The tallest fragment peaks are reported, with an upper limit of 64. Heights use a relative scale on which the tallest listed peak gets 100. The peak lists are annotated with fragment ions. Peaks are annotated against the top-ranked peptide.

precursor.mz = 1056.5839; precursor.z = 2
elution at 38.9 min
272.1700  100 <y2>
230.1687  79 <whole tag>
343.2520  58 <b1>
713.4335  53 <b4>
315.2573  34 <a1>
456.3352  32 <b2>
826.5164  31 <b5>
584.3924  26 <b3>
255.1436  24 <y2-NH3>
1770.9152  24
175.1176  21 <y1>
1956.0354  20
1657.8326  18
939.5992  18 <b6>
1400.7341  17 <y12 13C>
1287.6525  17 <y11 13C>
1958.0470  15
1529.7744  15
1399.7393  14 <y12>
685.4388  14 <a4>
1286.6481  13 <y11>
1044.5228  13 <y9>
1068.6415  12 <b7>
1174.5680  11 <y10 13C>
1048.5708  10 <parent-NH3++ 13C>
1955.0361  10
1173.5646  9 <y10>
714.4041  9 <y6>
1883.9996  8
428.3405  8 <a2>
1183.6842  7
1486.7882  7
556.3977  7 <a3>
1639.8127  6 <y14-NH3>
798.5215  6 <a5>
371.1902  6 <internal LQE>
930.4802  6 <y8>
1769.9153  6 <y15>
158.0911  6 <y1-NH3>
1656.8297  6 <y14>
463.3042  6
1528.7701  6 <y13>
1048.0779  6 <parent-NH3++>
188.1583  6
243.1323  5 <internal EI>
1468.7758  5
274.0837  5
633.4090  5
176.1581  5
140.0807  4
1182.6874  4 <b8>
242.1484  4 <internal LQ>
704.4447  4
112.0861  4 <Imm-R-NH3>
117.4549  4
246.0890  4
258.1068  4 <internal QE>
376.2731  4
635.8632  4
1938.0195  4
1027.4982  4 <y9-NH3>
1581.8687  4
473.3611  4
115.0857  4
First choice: [TMT6plex]-LLQEILENSESLLEPR
Confidence: secure
Elemental formula: C90[13C]4H159N22[15N]O31
Monoisotopic mass: 2111.1677 Da
Precursor mass error: -6.8 ppm
Explained intensity: 79%
Bond coverage: 11 of 15
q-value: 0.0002
Precursor neutral mass: 2111.153 Da
Stretches of unproven order: S9-E10, S11-E14

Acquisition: The proteins were cleaved with trypsin. The data were collected using HCD fragmentation.